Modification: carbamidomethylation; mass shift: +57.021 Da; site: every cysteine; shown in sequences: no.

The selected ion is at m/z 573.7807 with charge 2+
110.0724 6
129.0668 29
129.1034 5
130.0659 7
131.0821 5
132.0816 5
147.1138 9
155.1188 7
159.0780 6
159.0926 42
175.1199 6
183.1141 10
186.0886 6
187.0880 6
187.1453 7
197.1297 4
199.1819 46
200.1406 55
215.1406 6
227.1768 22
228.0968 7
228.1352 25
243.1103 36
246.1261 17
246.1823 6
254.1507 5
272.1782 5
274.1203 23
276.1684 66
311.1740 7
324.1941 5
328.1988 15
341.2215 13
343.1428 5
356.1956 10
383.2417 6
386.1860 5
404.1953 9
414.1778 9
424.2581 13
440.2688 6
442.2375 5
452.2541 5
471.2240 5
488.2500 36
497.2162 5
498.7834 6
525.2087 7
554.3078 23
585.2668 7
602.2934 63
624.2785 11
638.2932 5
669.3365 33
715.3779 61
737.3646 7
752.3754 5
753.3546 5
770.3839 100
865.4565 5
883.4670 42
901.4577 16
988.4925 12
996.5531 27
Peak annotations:
131.0821: a2
159.0780: b2
159.0926: imm. W
175.1199: y1
228.0968: b3-H2O
276.1684: y2
414.1778: b4-H2O
471.2240: y4-NH3
488.2500: y4
585.2668: y5-NH3
602.2934: y5
715.3779: y6
901.4577: y7
988.4925: y8
Possible peptides:
* ASSWINPDTR (99%)
Mods: none
Molecular formula: C49H75N15O17
Calculated monoisotopic mass: 1145.5465 Da
Precursor mass error: +0.3 ppm
Share of listed intensity explained: 32%
Bond coverage: 7 of 9
Protein: Mitogen-activated protein kinase kinase kinase kinase 3 (MAP4K3, Q8IVH8)
Residues: 562-571
Organism: Homo sapiens
Residues whose order the peaks leave open: A1-S2, P7-D8

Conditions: The sample comes from Homo sapiens. Ions fragmented via HCD.